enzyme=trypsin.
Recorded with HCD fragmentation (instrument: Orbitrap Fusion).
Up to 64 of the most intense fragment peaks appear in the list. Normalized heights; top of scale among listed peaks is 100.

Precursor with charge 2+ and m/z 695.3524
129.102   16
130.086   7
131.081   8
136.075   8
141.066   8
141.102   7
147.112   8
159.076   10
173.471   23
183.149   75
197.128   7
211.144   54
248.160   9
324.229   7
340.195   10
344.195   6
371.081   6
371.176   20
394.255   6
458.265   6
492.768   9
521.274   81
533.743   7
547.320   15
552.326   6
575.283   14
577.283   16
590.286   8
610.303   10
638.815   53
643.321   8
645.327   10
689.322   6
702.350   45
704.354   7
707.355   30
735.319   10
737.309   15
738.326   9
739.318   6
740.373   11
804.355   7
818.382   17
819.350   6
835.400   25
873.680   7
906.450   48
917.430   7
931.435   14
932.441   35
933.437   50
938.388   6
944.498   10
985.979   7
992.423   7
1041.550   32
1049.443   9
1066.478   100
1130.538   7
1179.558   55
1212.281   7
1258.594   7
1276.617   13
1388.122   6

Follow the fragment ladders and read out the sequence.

Given a precursor m/z of 695.3524 and a charge of 2+, the neutral mass equals 1388.690 Da.

The y series is read from the C-terminus and starts from water plus a proton (19.018):
y1 147.112: +128.094 = K
y2 248.160: +101.048 = T
y4 547.320: +299.160 = a gap that fits L/I + W (order open)
y5 707.355: +160.035 = C(+57.02)
y6 835.400: +128.045 = Q
y7 906.450: +71.050 = A
y8 1066.478: +160.028 = C(+57.02)
y9 1179.558: +113.080 = L/I
y10 1276.617: +97.059 = P
End of the y ladder to MH+: 113.08 = L/I

Reading the b ions from the N-terminus, with a proton (1.007) as the start:
b2 211.144: +210.137 = a gap that fits L/I + P (order open)
b3 324.229: +113.085 = L/I

So far the sequence reads LPLC(+57.02)AQC(+57.02)[gap 299.160]TK, with masses in place of the unread parts. Each L may be isoleucine.

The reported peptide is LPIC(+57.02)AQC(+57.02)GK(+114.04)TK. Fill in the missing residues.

299.160: GK(+114.04), 299.159 by calculation
Its calculated mass is 1388.690 Da, and the precursor gives 1388.690.

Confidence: firm
Identified fragments:
y1 147.112
y2 248.160
y4 547.320
y5 707.355
y6 835.400
y7 906.450
y8 1066.478
y8++ 533.743
y9 1179.558
y9++ 590.286
y10 1276.617
y10++ 638.815
b2 211.144
b3 324.229
y1-H2O 129.102
y1-NH3 130.086
y6-NH3 818.382
y8-NH3 1049.443
y10-H2O 1258.594
a2 183.149
K(+114.04)T internal 344.195
PIC(+57.02) internal 371.176